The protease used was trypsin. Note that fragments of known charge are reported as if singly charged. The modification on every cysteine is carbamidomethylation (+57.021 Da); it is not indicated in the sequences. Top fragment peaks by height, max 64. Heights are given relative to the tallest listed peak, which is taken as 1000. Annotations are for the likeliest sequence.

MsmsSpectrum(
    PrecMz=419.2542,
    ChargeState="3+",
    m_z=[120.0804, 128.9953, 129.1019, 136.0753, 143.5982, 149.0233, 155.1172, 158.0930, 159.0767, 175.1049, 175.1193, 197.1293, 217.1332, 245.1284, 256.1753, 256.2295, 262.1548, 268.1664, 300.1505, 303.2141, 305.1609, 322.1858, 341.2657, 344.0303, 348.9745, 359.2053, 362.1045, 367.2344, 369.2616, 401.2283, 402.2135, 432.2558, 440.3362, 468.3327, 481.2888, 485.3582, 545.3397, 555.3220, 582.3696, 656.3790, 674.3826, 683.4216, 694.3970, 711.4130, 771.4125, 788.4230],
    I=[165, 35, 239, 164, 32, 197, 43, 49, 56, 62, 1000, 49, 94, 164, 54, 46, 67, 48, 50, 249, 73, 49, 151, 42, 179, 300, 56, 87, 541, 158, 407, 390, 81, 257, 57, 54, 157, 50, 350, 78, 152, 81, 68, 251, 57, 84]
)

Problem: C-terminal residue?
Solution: Residue: arginine (R).

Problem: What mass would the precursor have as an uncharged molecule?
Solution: Using (m/z − 1.00728) × 3, the mass is 1254.741 Da.

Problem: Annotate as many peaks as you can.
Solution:
175.1193 y1
303.2141 y2
432.2558 y3
545.3397 y4
674.3826 y5
788.4230 y6
256.1753 b2
369.2616 b3
468.3327 b4
582.3696 b5
711.4130 b6
158.0930 y1-NH3
143.5982 y2-NH3^2
656.3790 y5-H2O
120.0804 b2-NH3^2
694.3970 b6-NH3
341.2657 a3
440.3362 a4
683.4216 a6

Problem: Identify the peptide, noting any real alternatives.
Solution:
1. RVIVNEIEKR (0.99)

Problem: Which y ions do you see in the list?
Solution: y1, y2, y3, y4, y5 and y6.